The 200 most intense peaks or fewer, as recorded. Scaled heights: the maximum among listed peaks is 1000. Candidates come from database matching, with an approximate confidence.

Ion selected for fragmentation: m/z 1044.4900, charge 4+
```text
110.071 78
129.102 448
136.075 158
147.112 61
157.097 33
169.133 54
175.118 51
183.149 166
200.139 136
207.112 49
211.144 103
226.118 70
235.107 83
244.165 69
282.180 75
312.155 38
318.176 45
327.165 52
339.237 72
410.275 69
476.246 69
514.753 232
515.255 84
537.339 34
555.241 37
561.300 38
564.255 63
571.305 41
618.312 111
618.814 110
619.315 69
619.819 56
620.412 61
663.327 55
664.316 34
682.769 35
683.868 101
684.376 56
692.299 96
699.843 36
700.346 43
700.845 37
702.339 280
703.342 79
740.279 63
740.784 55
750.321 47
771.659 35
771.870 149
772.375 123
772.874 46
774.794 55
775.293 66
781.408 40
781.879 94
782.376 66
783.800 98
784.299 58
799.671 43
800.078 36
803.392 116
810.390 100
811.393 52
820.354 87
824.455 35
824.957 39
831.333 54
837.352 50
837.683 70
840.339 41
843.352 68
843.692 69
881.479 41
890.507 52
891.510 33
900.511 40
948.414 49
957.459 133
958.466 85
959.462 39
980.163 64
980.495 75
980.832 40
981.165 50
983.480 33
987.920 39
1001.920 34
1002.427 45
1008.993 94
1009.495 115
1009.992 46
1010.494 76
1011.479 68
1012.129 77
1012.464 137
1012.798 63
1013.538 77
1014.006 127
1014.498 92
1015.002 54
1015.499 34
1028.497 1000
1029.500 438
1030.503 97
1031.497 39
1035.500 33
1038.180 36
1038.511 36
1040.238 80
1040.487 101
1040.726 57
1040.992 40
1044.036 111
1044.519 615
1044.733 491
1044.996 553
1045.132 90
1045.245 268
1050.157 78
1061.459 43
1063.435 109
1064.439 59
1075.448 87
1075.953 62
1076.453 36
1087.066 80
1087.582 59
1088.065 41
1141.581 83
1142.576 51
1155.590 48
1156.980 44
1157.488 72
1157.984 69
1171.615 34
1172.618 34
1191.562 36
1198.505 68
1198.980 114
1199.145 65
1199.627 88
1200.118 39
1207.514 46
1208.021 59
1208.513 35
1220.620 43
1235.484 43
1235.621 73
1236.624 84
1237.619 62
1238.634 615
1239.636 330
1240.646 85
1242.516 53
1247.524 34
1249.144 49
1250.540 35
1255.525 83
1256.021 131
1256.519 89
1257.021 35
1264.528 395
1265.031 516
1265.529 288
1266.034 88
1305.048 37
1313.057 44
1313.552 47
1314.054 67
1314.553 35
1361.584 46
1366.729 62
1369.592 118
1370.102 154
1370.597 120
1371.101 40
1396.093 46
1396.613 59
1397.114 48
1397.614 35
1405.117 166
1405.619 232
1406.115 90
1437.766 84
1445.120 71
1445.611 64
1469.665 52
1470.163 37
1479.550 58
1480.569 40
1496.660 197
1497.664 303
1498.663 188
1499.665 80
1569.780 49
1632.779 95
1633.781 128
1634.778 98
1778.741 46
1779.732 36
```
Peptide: PVDENHQQDGDEDSLVSHFYTNPIAKPIPQTPESAGNK
Match confidence: 0.99
PTMs: none; Formula: C180H272N50O65; Monoisotopic mass: 4173.9516 Da; Error: -4.9 ppm; Share of listed intensity explained: 58%; Bonds covered: 29 of 37; Protein match: Nuclear pore complex protein Nup98-Nup96 (NUP98, P52948); Observed mass: 4173.931 Da; Residues whose order the peaks leave open: P1-D3, E4-N5, G10-D11, P29-Q30, P32-E33, S34-A35, G36-N37
Annotated peaks:
- Imm-H, 110.071
- y1-H2O, 129.102
- Imm-Y, 136.075
- y1, 147.112
- a2, 169.133
- int. PI-CO, 183.149
- int. AK, 200.139
- int. PI, 211.144
- int. PQ, 226.118
- int. PIA, 282.180
- b3, 312.155
- y3, 318.176
- int. PQT, 327.165
- int. KPI, 339.237
- int. PIAK, 410.275
- y5, 476.246
- y10++, 514.753
- y10++ isotope, 515.255
- b5, 555.241
- int. PIAKPI, 620.412
- b12++, 682.769
- y13++, 683.868
- y13++ isotope, 684.376
- b6, 692.299
- y7, 702.339
- y7 isotope, 703.342
- b13++, 740.279
- b13++ isotope, 740.784
- b20+++, 771.659
- b14-H2O++, 774.794
- b14-NH3++, 775.293
- b14++, 783.800
- b14++ isotope, 784.299
- y8, 803.392
- b7, 820.354
- y16++, 824.455
- y16++ isotope, 824.957
- b15-H2O++, 831.333
- b15++, 840.339
- b22+++, 843.352
- b22+++ isotope, 843.692
- y17++, 881.479
- b8, 948.414
- b18++, 1001.920
- b18++ isotope, 1002.427
- y10-NH3, 1011.479
- b27+++, 1012.129
- b27+++ isotope, 1012.464
- b27+++ 2nd isotope, 1012.798
- y19++, 1013.538
- y10, 1028.497
- y10 isotope, 1029.500
- y10 2nd isotope, 1030.503
- y29+++, 1038.180
- y29+++ isotope, 1038.511
- parent-NH3++++, 1040.238
- parent-NH3++++ isotope, 1040.487
- b9, 1063.435
- b9 isotope, 1064.439
- b19++, 1075.448
- b19++ isotope, 1075.953
- b19++ 2nd isotope, 1076.453
- y20++, 1087.066
- y11, 1141.581
- y11 isotope, 1142.576
- y21++, 1155.590
- b20++, 1156.980
- b20++ isotope, 1157.488
- b20++ 2nd isotope, 1157.984
- b21-H2O++, 1198.505
- b21++, 1207.514
- b21++ isotope, 1208.021
- b21++ 2nd isotope, 1208.513
- y12-H2O, 1220.620
- b11, 1235.484
- y12, 1238.634
- y12 isotope, 1239.636
- y12 2nd isotope, 1240.646
- b22-H2O++, 1255.525
- b22-H2O++ isotope, 1256.021
- b22-H2O++ 2nd isotope, 1256.519
- b22-H2O++ 3rd isotope, 1257.021
- b22++, 1264.528
- b22++ isotope, 1265.031
- b22++ 2nd isotope, 1265.529
- b22++ 3rd isotope, 1266.034
- b23++, 1313.057
- b23++ isotope, 1313.552
- b23++ 2nd isotope, 1314.054
- b23++ 3rd isotope, 1314.553
- y13, 1366.729
- b24++, 1369.592
- b24++ isotope, 1370.102
- b24++ 2nd isotope, 1370.597
- b24++ 3rd isotope, 1371.101
- b25-NH3++, 1396.613
- b25-NH3++ isotope, 1397.114
- b25-NH3++ 2nd isotope, 1397.614
- b25++, 1405.117
- b25++ isotope, 1405.619
- b25++ 2nd isotope, 1406.115
- y14, 1437.766
- b13, 1479.550
- b16, 1778.741
- b16 isotope, 1779.732

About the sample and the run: Taxon: Homo sapiens. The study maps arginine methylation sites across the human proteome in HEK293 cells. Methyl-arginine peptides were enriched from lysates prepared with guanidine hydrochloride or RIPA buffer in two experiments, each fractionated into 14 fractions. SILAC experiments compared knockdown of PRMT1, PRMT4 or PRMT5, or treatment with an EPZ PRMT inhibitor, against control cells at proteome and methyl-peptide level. The sample: strain: HEK293; material: cells; extract: total proteome; method: SILAC labelling; fraction: 07. The sample was digested using trypsin. Fragmented by HCD.